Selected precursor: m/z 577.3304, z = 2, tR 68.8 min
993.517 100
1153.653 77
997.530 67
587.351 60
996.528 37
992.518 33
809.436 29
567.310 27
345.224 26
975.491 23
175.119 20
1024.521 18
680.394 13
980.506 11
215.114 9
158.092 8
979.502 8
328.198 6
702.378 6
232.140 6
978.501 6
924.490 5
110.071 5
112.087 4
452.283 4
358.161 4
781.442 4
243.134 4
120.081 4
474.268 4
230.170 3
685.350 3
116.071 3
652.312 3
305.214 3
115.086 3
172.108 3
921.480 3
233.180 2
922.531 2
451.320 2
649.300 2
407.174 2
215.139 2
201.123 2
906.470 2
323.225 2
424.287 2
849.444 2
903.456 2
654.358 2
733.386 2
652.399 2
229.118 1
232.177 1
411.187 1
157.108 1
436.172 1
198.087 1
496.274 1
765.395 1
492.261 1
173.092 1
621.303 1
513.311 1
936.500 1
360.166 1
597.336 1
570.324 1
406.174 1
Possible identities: {"[+304.2071]-FDIELGR": 0.60, "[+304.2071]-FDIEIGR": 0.40}
Neutral mass: 1152.646 Da
Ions assigned (top candidate): immonium R-NH3 = 112.087 | immonium F = 120.081 | y1-H2O = 157.108 | y1-NH3 = 158.092 | y1 = 175.119 | y2-NH3 = 215.114 | y2 = 232.140 | whole tag = 305.214 | y3-NH3 = 328.198 | y3 = 345.224 | internal DIE = 358.161 | a1 = 424.287 | b1 = 452.283 | y4 = 474.268 | b2 = 567.310 | y5-NH3 = 570.324 | y5 = 587.351 | a3 = 652.399 | b3 = 680.394 | y6-NH3 = 685.350 | y6 = 702.378 | a4 = 781.442 | b4 = 809.436 | p = 1153.653

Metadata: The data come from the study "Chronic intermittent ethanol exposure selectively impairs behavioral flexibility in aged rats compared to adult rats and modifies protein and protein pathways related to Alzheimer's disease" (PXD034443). Sample source (organism): Rattus norvegicus. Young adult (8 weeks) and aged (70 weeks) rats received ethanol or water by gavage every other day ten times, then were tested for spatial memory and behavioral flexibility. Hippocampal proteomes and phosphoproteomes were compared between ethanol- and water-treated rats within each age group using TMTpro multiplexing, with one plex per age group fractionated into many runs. Sample details: material: hippocampus; time: aged (70 weeks old at start); tmt mix: ethanol gavage and water gavage rats; fraction: 1. Peptides were produced with trypsin as the protease. The data come from Q Exactive HF.